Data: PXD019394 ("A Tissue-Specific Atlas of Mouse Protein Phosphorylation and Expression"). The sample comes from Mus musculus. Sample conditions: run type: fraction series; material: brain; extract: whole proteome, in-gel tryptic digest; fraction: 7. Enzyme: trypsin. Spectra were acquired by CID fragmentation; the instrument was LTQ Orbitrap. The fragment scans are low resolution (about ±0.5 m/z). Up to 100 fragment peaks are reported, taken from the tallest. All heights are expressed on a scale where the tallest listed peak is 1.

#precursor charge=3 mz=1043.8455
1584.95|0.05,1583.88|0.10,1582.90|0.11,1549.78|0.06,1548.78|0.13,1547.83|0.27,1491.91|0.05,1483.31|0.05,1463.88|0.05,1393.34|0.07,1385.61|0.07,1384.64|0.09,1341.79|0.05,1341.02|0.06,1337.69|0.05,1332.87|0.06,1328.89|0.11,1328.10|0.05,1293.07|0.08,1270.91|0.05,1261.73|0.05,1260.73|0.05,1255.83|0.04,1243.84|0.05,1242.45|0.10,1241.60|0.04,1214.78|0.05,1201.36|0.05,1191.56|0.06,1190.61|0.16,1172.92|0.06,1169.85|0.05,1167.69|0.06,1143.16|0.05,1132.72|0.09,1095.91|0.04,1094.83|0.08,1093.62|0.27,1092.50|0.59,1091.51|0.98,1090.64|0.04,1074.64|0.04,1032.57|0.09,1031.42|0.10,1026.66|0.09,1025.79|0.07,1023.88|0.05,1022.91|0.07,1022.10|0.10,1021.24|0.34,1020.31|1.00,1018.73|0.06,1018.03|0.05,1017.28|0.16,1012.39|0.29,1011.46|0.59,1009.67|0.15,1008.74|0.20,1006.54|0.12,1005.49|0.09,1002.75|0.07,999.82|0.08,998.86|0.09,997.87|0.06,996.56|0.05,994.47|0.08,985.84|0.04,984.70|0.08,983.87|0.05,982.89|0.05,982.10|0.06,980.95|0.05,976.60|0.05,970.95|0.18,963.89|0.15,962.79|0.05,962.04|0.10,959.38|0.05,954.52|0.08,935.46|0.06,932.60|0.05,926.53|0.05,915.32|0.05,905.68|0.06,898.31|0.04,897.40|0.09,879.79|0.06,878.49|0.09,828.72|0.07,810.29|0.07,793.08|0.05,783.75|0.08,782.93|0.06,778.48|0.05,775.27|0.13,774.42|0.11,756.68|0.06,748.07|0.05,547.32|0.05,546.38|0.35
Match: ARDETAALLNSAGLGAAPLFVPPADC[Carbamidomethyl]SSSDR [high, 90%]
Formula: C132H213N39O47S
Calculated mass: 3128.5197 Da
Precursor mass error: -1.6 ppm
Explained intensity: 43%
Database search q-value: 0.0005
From protein: Immunity-related GTPase family Q protein (Irgq, Q8VIM9)
Organism: Mus musculus
Stretches of unproven order: A1-A6, A7-A17, P18-L19, A24-R31
Interpreted peaks: {"b21^2": 1020.31, "y10": 1091.51, "y10 isotope": 1092.50, "b21-18^2": 1011.46, "y10^2": 546.38, "y14": 1547.83, "b20^2": 970.95, "y11": 1190.61, "y14 isotope": 1548.78, "b17": 1582.90, "y14^2": 774.42, "b17 isotope": 1583.88, "y8": 897.40, "y11 isotope": 1191.56, "y25^2": 1243.84, "y12": 1337.69, "y8 isotope": 898.31}